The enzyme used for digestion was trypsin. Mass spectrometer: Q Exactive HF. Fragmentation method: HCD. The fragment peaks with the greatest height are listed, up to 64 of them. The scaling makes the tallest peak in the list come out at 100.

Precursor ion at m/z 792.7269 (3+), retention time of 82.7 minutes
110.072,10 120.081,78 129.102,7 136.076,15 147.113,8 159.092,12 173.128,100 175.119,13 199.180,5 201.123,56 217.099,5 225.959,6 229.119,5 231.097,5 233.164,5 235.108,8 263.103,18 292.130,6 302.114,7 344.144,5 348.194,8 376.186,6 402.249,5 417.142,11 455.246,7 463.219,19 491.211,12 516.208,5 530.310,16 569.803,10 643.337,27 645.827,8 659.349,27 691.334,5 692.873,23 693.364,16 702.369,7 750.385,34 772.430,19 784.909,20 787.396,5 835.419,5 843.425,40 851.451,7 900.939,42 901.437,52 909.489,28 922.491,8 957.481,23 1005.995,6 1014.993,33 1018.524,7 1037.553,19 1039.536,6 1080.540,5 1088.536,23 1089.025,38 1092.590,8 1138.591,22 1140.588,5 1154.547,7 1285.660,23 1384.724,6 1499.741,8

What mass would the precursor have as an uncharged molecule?
The expression (m/z − 1.00728) × 3 evaluates to 2375.159 Da.

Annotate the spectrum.
| m/z | ion |
|---|---|
| 175.119 | y1 +R |
| 402.249 | y3 +IN |
| 530.310 | y5 +GA |
| 659.349 | y6 +E |
| 772.430 | y7 +I |
| 909.489 | y8 +H |
| 455.246 | y8 2+ |
| 1037.553 | y9 +Q |
| 1138.591 | y10 +T |
| 569.803 | y10 2+ |
| 1285.660 | y11 +F |
| 643.337 | y11 2+ |
| 1384.724 | y12 +V |
| 692.873 | y12 2+ |
| 1499.741 | y13 +D |
| 750.385 | y13 2+ |
| 843.425 | y14 2+ +W |
| 900.939 | y15 2+ +D |
| 957.481 | y16 2+ +L |
| 1014.993 | y17 2+ +D |
| 1088.536 | y18 2+ +F |
| 201.123 | b2 +SL |
| 348.194 | b3 +F |
| 463.219 | b4 +D |
| 691.334 | b6 +LD |
| 1005.995 | y17-H2O 2+ |
| 173.128 | a2 |
| 229.119 | internal-DL |
| 235.108 | internal-FD-CO |
| 263.103 | internal-FD |
| 302.114 | internal-DW |
| 344.144 | internal-DLD |
| 376.186 | internal-LFD |
| 417.142 | internal-DWD |
| 491.211 | internal-FDLD |
| 516.208 | internal-DWDV |
| 110.072 | H immonium |
| 120.081 | F immonium |
| 159.092 | W immonium |
| 901.437 | y15 2+ isotope |

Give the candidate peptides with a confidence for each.
SLFDLDWDVFTQHIEGAINR (99%)

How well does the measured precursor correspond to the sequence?
+1.8 ppm, based on a calculated m/z of 792.7255.